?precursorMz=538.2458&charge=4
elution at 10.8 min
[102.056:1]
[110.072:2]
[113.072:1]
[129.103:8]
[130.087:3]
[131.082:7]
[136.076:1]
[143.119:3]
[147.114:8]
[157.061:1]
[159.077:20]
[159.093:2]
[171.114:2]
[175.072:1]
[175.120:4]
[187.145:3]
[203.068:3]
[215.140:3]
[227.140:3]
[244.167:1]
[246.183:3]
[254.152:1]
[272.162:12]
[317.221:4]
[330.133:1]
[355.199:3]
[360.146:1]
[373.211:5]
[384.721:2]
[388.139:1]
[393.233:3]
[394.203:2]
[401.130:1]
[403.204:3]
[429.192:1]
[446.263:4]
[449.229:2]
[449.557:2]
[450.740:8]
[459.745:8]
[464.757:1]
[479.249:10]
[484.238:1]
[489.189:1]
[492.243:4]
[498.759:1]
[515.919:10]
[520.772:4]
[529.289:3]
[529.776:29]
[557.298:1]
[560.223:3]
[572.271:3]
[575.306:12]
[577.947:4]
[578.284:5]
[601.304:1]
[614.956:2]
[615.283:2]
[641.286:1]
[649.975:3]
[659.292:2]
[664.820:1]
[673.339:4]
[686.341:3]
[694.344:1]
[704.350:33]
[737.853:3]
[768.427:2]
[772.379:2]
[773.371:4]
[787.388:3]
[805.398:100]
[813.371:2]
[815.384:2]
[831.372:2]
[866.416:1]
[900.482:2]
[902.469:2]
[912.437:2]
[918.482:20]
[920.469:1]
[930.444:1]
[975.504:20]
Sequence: SDSEWAEGSEGGRVEEGRGR
How sure: probable, 90%
Modified residues: none
Calculated mass: 2148.9421 Da
Intensity explained: 13%
Cleavages seen: 8 of 19
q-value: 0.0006
Organism: Acididesulfobacillus acetoxydans
Precursor neutral mass: 2148.954 Da
Order not fixed by the main ion series: S1-D2, S3-E4, G8-S9, E10-G17, R18-G19
Assigned peaks: 102.056 [imm. E], 130.087 [y3³⁺], 159.093 [imm. W], 175.072 [a2], 175.120 [y1], 203.068 [b2], 401.130 [b4-H2O], 449.229 [y13³⁺], 492.243 [y14³⁺], 515.919 [y15³⁺], 577.947 [y16³⁺], 578.284 [y16³⁺ iso1], 601.304 [y11²⁺], 649.975 [y18³⁺], 659.292 [b19³⁺], 664.820 [y13-NH3²⁺], 673.339 [y13²⁺], 737.853 [y14²⁺], 773.371 [y15²⁺], 866.416 [y16²⁺]

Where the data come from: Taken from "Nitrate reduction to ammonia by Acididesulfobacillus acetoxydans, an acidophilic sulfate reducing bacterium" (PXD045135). Organism: Acididesulfobacillus acetoxydans. Sample conditions: strain: DSM 29876; material: cells; medium: anoxic basal medium with glycerol and yeast extract; time: mid-exponential phase; treatment: nitrate as electron acceptor (20 mM nitrate). Proteins were subjected to digestion with trypsin. The spectra come from Orbitrap Exploris 480, and fragmentation was by HCD.